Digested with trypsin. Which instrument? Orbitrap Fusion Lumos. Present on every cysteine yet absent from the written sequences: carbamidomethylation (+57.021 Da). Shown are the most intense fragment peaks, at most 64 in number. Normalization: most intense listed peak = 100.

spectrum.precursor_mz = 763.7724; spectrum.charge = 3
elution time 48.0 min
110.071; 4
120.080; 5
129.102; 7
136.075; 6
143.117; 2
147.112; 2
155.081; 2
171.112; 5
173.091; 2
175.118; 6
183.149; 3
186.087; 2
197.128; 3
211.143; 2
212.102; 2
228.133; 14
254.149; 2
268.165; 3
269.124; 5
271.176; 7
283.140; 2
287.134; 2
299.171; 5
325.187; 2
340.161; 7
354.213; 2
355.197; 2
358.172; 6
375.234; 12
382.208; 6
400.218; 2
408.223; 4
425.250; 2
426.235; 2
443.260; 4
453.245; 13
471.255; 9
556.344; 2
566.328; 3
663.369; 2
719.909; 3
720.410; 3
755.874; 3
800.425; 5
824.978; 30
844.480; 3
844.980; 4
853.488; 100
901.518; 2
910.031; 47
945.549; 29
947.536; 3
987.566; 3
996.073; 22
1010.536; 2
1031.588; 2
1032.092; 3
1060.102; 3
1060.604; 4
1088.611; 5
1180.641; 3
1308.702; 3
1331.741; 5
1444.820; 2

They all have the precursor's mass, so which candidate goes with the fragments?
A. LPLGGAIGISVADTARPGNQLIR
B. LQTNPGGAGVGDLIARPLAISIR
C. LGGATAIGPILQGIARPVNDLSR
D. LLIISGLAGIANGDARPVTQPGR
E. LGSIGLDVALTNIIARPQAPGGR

Best fit: C
Matches among the b and y ions: 3 for A, 3 for B, 18 for C, 3 for D and 4 for E.

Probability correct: 99%
Fragment assignments: 143.117: a2, 155.081: GP internal, 171.112: b2, 173.091: AT internal, 175.118: y1, 183.149: PI-CO internal, 186.087: QG internal, 197.128: PV internal, 211.143: PI internal, 228.133: b3, 268.165: IGP internal, 271.176: a4, 287.134: GGAT internal, 299.171: b4, 375.234: y3, 382.208: b5-H2O, 400.218: b5, 443.260: a6, 453.245: b6-H2O, 471.255: b6, 566.328: b7-H2O, 663.369: y12 2+, 719.909: y13 2+, 720.410: b9-H2O, 800.425: y7, 824.978: y15 2+, 844.480: y16-H2O 2+, 844.980: y16-NH3 2+, 853.488: y16 2+, 901.518: y17-NH3 2+, 910.031: y17 2+, 945.549: y18 2+, 987.566: y19-NH3 2+, 996.073: y19 2+, 1010.536: y9-NH3, 1031.588: y20 2+, 1032.092: y20 2+ M+1, 1060.102: y21 2+, 1060.604: y21 2+ M+1, 1088.611: y22 2+, 1180.641: y11-NH3, 1308.702: y12-NH3